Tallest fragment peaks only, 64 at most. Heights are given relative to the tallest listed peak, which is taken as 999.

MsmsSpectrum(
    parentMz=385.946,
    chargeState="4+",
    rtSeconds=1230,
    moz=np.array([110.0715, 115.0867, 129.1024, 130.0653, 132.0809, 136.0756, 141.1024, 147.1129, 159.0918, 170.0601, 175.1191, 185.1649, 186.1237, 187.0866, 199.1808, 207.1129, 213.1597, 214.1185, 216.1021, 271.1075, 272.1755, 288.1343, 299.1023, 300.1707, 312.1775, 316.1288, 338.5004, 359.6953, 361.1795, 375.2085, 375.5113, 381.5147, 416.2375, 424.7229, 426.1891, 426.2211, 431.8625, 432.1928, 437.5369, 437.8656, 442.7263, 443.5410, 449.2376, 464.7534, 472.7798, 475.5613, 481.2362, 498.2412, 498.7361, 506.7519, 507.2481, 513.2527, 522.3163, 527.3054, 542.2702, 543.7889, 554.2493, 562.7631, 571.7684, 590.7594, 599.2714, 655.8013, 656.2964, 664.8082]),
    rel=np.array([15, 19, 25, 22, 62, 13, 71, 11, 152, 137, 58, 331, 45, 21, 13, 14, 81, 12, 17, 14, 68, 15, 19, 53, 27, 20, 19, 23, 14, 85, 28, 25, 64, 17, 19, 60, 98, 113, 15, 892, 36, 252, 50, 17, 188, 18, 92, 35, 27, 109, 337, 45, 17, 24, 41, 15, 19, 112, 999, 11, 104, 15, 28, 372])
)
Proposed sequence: VLWEERNTSNHR (prob. 0.99)
Modified residues: none
Chemical formula: C65H101N23O21
Intensity explained: 57%
Bonds covered: 9 of 11
Order not shown by the fragments: R6-T8
Peak assignments:
110.0715: imm. H
159.0918: imm. W
175.1191: y1
185.1649: a2
213.1597: b2
272.1755: internal-LW-CO
288.1343: internal-WE-CO
300.1707: internal-LW
312.1775: y2
316.1288: internal-WE
338.5004: y8³⁺
361.1795: y11⁴⁺
381.5147: y9³⁺
426.2211: y3
442.7263: y7²⁺
443.5410: y10³⁺
481.2362: y11³⁺
498.2412: y8-H2O²⁺
498.7361: y8-NH3²⁺
507.2481: y8²⁺
513.2527: y4
562.7631: y9-H2O²⁺
571.7684: y9²⁺
655.8013: y10-H2O²⁺
656.2964: y10-NH3²⁺
664.8082: y10²⁺

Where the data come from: Sample details: run type: standard. The experiment used HCD for fragmentation. The sample consists of synthetic peptides.